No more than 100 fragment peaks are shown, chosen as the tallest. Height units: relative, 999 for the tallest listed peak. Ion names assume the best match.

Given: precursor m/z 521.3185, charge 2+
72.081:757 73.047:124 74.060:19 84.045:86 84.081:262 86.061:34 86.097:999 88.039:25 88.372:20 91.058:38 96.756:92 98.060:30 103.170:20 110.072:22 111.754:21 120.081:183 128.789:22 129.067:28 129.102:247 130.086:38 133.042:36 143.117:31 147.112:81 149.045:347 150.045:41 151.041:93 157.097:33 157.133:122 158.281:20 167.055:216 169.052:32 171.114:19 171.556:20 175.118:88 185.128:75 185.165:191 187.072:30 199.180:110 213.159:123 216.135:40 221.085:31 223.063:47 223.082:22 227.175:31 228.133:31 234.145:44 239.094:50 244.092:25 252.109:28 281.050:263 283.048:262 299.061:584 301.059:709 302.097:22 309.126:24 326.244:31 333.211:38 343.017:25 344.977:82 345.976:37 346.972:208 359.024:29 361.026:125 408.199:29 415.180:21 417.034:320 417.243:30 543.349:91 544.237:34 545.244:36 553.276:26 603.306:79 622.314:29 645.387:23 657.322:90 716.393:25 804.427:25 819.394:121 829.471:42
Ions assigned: 147.112 y1 +K, 417.243 y5, 603.306 y7 +GE, 716.393 y8 +L, 829.471 y9 +L, 213.159 b2 +IV, 326.244 b3 +L, 129.102 y1-H2O, 130.086 y1-NH3, 185.165 a2, 244.092 internal GEG, 72.081 immonium V, 84.045 immonium E-H2O, 84.081 immonium K-NH3, 86.097 immonium L/I
First choice: IVLLGEGGVGK 99%
Mods: none
Formula: C47H84N12O14
Theoretical neutral mass: 1040.6230 Da
Error: -0.5 ppm
Share of listed intensity explained: 35%
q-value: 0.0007
Source protein: small monomeric GTPase (TRIADDRAFT_30838, B3S851)
Residues: 17-27
Residues whose order the peaks leave open: I1-V2, G5-E6, G7-G10
Probable co-eluting peptide: NKDGEIVC[Carbamidomethyl]TPIVSK [z=3] - 234.145 y2, 333.211 y3, 543.349 y5, 544.237 b5, 657.322 b6, 804.427 y7

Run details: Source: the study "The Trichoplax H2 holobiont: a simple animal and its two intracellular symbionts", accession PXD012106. Sampled organism(s): Trichoplax sp. H2. Sample conditions: material: whole animals. Proteolytic enzyme: trypsin. The instrument in this experiment was Q Exactive; ions were fragmented by HCD.